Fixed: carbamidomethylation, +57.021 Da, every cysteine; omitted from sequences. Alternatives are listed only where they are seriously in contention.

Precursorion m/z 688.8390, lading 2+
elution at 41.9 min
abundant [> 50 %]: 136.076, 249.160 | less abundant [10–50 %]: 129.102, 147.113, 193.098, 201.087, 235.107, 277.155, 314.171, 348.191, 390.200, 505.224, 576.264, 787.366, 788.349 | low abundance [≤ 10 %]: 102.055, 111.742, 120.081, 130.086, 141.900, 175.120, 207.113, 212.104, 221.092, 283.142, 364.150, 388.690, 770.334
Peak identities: y1 +K = 147.113; y4 +GGE = 390.200; y5 +N(+0.98) = 505.224; y6 +A = 576.264; y8 +PN = 787.366; b2 +LY = 277.155; b3 +A = 348.191; y1-H2O = 129.102; y1-NH3 = 130.086; y8-NH3 = 770.334; a2 = 249.160; int. AE = 201.087; int. YA-CO = 207.113; int. PN = 212.104; int. YA = 235.107; int. PNA = 283.142; int. AEL = 314.171; int. YAE = 364.150; immonium E = 102.055; immonium Y = 136.076
First choice: LYAELPNAN(+0.98)GGEK
How sure: confident
Mods: deamidation on N9
Formula: C60H93N15O22
Explained intensity: 89%
Precursor neutral mass: 1375.663 Da
Stretches of unproven order: L1-Y2, E4-L5, P6-N7, G10-E12

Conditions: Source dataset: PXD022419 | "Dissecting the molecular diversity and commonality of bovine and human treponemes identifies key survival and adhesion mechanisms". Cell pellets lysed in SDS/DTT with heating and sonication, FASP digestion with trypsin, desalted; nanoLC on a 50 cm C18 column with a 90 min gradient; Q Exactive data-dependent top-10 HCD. Sample conditions: material: cell pellet. Enzyme used for proteolysis: trypsin. The mass spectrometer used for acquisition was Q Exactive.